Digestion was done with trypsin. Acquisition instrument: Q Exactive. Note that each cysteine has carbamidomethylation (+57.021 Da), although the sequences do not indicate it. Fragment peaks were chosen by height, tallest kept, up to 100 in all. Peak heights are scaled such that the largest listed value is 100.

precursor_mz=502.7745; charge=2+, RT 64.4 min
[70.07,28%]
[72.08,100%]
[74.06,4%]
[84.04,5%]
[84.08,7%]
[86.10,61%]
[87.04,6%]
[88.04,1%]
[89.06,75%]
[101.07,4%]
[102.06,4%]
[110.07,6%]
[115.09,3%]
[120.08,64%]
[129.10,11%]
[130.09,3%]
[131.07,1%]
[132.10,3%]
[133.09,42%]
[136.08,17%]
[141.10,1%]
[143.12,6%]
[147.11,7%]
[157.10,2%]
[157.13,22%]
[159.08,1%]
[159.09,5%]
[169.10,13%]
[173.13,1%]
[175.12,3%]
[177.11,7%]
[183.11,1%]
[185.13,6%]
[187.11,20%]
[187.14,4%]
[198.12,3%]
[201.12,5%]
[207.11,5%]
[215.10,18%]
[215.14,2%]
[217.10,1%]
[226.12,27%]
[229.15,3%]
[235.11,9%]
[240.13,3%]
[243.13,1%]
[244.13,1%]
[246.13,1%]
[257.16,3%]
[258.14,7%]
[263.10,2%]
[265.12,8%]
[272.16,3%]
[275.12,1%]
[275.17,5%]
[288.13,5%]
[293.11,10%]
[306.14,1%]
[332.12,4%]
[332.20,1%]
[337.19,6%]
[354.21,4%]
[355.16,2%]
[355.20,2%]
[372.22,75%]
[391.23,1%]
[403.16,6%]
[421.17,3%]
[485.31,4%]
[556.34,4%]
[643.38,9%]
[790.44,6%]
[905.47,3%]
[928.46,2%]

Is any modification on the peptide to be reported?
No, nothing to report.

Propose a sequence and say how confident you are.
VDFSAIPQK
Confidence: 99%

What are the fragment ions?
147.11 -> y1; 275.17 -> y2; 372.22 -> y3; 485.31 -> y4; 556.34 -> y5; 643.38 -> y6; 790.44 -> y7; 905.47 -> y8; 215.10 -> b2; 129.10 -> y1-H2O; 130.09 -> y1-NH3; 257.16 -> y2-H2O; 258.14 -> y2-NH3; 354.21 -> y3-H2O; 355.20 -> y3-NH3; 187.11 -> a2; 157.13 -> int(AI-CO); 159.08 -> int(SA); 185.13 -> int(AI); 198.12 -> int(PQ-CO); 207.11 -> int(FS-CO); 217.10 -> int(FS-H2O); 226.12 -> int(PQ); 235.11 -> int(FS); 263.10 -> int(DF); 272.16 -> int(SAI); 288.13 -> int(FSA-H2O); 306.14 -> int(FSA); 421.17 -> int(DFSA); 70.07 -> imm(P); 72.08 -> imm(V); 84.04 -> imm(Q-NH3); 84.08 -> imm(K-NH3); 86.10 -> imm(L/I); 88.04 -> imm(D); 101.07 -> imm(Q); 120.08 -> imm(F)